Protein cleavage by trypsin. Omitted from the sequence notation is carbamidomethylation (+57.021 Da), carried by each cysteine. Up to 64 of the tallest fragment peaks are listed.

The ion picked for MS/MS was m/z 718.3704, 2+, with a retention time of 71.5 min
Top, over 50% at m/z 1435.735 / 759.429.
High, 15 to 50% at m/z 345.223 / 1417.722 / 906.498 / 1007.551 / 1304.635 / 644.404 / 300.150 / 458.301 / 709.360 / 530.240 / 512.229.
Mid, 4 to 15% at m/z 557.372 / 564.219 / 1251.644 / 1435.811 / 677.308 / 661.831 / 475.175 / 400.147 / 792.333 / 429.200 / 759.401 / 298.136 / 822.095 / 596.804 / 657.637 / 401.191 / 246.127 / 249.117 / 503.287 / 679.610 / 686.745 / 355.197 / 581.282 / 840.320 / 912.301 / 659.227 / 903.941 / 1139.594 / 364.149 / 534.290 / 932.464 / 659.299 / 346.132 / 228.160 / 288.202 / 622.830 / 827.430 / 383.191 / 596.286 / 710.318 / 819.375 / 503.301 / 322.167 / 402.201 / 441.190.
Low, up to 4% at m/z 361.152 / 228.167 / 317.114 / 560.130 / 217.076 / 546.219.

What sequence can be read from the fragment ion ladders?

Neutral mass 1434.726 Da (precursor m/z 718.3704, 2+).

y ladder from the C-terminus, baseline water + proton = 19.018:
y2 288.202: +269.184 = a gap that may be L/I + R (this step gives no order)
y3 345.223: +57.021 = G
y4 458.301: +113.078 = L/I
y5 557.372: +99.071 = V
y6 644.404: +87.032 = S
y7 759.429: +115.025 = D
y8 906.498: +147.069 = F
y9 1007.551: +101.053 = T
Between the last y ion and the whole peptide (MH+): 428.18 = an open gap

The b ions, taken from the N-terminus, build up from a proton (1.007):
b? 300.150: +299.143 = an open gap
b? 429.200: +129.050 = E
b? 530.240: +101.040 = T
b? 677.308: +147.068 = F
b? 792.333: +115.025 = D
b? 1304.635: +512.302 = an open gap
MH+ less water exceeds the last b ion by 113.09, corresponding to L/I

From b 1304.635, y 288.202 and the neutral mass: 156.10 = R

Partial sequence: <299.143>ETFDSVLGRL. I and L are not distinguished.

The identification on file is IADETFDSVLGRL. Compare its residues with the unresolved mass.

299.143: IAD, 299.148 by calculation
Total: 1434.735 Da calculated, 1434.726 Da from the precursor.

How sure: high, 99%
Labelled peaks: 288.20 (y2) | 300.15 (b3) | 345.22 (y3) | 364.15 (internal-TFD) | 429.20 (b4) | 458.30 (y4) | 512.23 (b5-H2O) | 530.24 (b5) | 557.37 (y5) | 644.40 (y6) | 659.30 (b6-H2O) | 661.83 (y12++) | 677.31 (b6) | 709.36 (parent-H2O++) | 759.43 (y7) | 792.33 (b7) | 906.50 (y8) | 1007.55 (y9) | 1304.64 (b12) | 1435.74 (parent)